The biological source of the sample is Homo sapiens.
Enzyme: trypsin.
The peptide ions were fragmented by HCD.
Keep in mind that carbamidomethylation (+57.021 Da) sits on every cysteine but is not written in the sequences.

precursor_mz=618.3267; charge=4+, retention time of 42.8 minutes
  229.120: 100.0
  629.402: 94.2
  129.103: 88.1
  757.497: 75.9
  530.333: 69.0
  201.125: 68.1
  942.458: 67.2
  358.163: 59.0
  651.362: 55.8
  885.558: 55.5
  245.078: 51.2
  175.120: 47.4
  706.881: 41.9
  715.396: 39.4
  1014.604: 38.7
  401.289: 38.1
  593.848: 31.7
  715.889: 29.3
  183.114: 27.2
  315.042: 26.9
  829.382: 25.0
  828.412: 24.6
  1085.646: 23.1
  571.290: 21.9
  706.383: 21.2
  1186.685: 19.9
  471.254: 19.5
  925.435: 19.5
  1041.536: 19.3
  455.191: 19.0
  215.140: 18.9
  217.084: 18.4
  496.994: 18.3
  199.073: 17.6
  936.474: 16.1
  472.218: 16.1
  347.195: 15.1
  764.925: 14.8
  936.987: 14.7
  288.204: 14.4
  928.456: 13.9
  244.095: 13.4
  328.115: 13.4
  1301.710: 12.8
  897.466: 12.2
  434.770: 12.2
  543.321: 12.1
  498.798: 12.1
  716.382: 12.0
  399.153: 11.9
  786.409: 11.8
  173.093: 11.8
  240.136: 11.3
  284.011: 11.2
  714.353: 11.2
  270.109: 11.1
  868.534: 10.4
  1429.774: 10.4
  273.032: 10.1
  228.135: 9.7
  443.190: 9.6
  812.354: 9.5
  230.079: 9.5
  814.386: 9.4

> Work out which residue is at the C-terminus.
R, arginine.

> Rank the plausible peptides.
IDEIKNDNVQDTAEQKVQ[Deamidated]LLR
Estimated confidence: 0.99
Other candidates: none close

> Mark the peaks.
int(TA) 173.093 | y1 175.120 | int(DT-H2O) 199.073 | a2 201.125 | int(DT) 217.084 | int(VQ) 228.135 | b2 229.120 | int(ND) 230.079 | int(QD) 244.095 | int(DE) 245.078 | y2 288.204 | b3 358.163 | y3 401.289 | y7-NH3 2+ 434.770 | int(NDNV) 443.190 | int(KNDN) 472.218 | y8-H2O 2+ 498.798 | y4 530.333 | y9 2+ 543.321 | y10 2+ 593.848 | y5 629.402 | y11 2+ 651.362 | y12-H2O 2+ 706.383 | y12-NH3 2+ 706.881 | y12 2+ 715.396 | y6 757.497 | y13 2+ 764.925 | y20 3+ 786.409 | b7 828.412 | y7-NH3 868.534 | y7 885.558 | b8-NH3 925.435 | y16 2+ 936.474 | b8 942.458 | y8 1014.604 | b9 1041.536 | y9 1085.646 | y10 1186.685 | y11 1301.710 | y12 1429.774

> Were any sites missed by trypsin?
2, namely after K5 and K16.